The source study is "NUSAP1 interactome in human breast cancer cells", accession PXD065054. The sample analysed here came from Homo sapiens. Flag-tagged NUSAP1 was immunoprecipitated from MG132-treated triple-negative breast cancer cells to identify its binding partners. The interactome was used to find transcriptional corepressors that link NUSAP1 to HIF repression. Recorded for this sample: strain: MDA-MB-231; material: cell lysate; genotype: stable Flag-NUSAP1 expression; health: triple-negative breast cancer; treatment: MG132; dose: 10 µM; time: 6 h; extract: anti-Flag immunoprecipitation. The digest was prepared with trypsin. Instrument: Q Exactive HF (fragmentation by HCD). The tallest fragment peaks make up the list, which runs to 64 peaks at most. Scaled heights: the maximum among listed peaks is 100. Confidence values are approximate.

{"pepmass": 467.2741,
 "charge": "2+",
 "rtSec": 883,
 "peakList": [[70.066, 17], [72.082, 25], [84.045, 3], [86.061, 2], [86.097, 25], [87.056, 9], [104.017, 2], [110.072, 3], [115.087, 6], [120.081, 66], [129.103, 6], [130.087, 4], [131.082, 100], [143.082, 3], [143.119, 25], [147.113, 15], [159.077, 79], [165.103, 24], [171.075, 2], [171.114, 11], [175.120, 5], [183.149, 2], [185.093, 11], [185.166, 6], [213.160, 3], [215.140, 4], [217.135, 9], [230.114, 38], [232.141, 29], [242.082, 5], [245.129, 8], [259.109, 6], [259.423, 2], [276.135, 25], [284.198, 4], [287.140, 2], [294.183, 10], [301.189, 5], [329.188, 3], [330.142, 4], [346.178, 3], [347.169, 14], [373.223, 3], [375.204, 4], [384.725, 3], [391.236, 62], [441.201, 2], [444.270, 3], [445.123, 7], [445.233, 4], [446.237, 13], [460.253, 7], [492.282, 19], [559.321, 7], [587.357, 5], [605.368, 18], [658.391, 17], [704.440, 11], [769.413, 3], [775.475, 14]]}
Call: SAAVITPFK
Estimated confidence: very strong
Molecular formula: C44H72N10O12 | Bonds covered: 7 of 8 | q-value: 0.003 | Protein match: Nucleolar and spindle-associated protein 1 (NUSAP1, Q9BXS6) | Position in protein: 333-341 | Species: Homo sapiens | Precursor neutral mass: 932.534 Da | Residues whose order the peaks leave open: S1-A2
Interpreted peaks: 70.07 imm(P), 72.08 imm(V), 86.10 imm(L/I), 115.09 int AA-CO, 120.08 imm(F), 129.10 y1-H2O, 130.09 y1-NH3, 131.08 a2, 143.08 int AA, 143.12 int AV-CO, 147.11 y1, 159.08 b2, 171.11 int AV, 185.17 int VI-CO, 213.16 int VI, 215.14 int IT, 217.14 int PF-CO, 230.11 b3, 245.13 int PF, 284.20 int AVI, 294.18 y2, 346.18 int TPF, 373.22 y3-H2O, 391.24 y3, 492.28 y4, 587.36 y5-H2O, 605.37 y5, 704.44 y6, 775.48 y7